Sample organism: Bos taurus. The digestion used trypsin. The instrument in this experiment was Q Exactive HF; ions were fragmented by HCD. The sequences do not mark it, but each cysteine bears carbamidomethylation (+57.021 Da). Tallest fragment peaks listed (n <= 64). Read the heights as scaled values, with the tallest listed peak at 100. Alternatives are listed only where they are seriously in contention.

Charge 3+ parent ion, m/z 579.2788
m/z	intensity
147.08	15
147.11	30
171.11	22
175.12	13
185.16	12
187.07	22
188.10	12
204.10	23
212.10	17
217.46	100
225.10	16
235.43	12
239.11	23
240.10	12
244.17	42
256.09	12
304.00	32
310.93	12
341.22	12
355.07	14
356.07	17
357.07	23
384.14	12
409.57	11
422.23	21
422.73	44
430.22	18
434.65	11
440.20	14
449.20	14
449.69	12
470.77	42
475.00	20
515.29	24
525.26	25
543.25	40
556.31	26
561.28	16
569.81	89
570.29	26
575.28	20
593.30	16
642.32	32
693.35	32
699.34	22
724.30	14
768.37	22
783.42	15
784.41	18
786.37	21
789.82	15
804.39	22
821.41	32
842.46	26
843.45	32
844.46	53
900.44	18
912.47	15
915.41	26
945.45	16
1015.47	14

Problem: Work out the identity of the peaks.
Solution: 244.17 is y2 | 543.25 is b4 | 642.32 is b5 | 821.41 is y7 | 693.35 is y6 | 147.11 is y1 | 915.41 is b8 | 804.39 is y7-NH3 | 768.37 is b7-H2O | 699.34 is b6 | 786.37 is b7 | 575.28 is y5-NH3 | 449.20 is b8-H2O++ | 449.69 is b8-NH3++

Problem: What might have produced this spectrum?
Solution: EREQVGSEQTNSFPK, 0.99